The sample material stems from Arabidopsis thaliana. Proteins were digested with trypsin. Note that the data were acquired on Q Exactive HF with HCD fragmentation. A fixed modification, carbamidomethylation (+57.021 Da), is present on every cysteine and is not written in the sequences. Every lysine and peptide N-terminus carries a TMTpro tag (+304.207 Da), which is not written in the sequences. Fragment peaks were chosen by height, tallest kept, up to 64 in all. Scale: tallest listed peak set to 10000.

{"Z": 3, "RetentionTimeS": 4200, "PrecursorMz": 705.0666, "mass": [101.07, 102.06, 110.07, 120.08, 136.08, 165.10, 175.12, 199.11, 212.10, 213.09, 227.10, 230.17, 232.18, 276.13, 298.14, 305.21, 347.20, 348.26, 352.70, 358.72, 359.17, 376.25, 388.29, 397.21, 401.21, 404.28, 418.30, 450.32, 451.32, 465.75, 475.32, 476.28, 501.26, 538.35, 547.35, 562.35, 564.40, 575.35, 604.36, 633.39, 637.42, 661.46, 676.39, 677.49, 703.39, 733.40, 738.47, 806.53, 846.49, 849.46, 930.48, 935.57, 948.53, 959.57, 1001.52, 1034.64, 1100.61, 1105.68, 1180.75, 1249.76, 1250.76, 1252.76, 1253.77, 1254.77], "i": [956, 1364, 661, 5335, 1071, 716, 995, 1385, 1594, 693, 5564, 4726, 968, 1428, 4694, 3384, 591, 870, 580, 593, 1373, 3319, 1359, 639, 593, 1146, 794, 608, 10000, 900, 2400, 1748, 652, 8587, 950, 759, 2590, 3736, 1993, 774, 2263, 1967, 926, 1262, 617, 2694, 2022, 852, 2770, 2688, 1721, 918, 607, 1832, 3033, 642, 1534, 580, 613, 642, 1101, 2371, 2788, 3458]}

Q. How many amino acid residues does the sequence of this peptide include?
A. The peptide has 14 residues.

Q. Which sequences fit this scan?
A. GNVEPEAVFQTVSK
Conf.: 99%
Close rivals: none in contention

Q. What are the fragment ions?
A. 451.32 [y1], 538.35 [y2], 637.42 [y3], 738.47 [y4], 476.28 [b2], 575.35 [b3], 930.48 [b6], 1001.52 [b7], 547.35 [a3], 298.14 [internal PEA], 397.21 [internal PEAV], 101.07 [imm. Q], 102.06 [imm. E], 120.08 [imm. F], 305.21 [cleaved tag]

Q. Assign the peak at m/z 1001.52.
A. At m/z 1001.52: b7, corresponding to the first 7 residues (GNVEPEA), charge 1+.

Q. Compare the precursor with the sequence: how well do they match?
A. Using the theoretical m/z of 705.0643, one obtains an error of +3.2 ppm.

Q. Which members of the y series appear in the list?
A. y1, y2, y3 and y4.

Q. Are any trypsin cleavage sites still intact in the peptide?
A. No site was missed.